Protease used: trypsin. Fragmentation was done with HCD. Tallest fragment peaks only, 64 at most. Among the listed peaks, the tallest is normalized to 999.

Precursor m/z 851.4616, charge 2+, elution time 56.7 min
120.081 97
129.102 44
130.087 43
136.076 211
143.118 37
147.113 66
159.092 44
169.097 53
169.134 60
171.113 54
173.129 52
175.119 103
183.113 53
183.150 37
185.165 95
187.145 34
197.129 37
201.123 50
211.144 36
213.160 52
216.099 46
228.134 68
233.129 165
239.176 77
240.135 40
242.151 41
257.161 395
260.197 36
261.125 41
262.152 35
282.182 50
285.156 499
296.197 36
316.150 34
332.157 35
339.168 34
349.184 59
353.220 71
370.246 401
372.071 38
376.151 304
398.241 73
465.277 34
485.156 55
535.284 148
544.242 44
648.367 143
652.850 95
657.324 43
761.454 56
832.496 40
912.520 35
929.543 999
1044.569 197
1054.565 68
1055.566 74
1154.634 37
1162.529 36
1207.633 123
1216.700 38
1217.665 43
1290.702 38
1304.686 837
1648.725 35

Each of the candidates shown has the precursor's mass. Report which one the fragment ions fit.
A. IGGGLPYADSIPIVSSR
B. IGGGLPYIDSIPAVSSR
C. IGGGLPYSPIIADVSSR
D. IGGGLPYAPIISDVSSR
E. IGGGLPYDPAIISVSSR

Select E (IGGGLPYDPAIISVSSR). In terms of matched b and y ions, the counts are 11 for A, 11 for B, 11 for C, 11 for D and 18 for E.

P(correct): 0.99
Fragment assignments:
y1: 175.119
y2: 262.152
y3: 349.184
y5: 535.284
y6: 648.367
y7: 761.454
y8: 832.496
y9: 929.543
y9²⁺: 465.277
y10: 1044.569
y11: 1207.633
y12: 1304.686
y12²⁺: 652.850
b2: 171.113
b3: 228.134
b4: 285.156
b5: 398.241
b11: 1054.565
y3-NH3: 332.157
y9-NH3: 912.520
a2: 143.118
a4: 257.161
a5: 370.246
internal PA: 169.097
internal IS-CO: 173.129
internal IS-H2O: 183.113
internal LP-CO: 183.150
internal IS: 201.123
internal LP: 211.144
internal PY-CO: 233.129
internal PY: 261.125
internal PAI: 282.182
internal PYD: 376.151
internal PYDPA: 544.242
internal PYDPAI: 657.324
imm(Y): 136.076
b11 iso1: 1055.566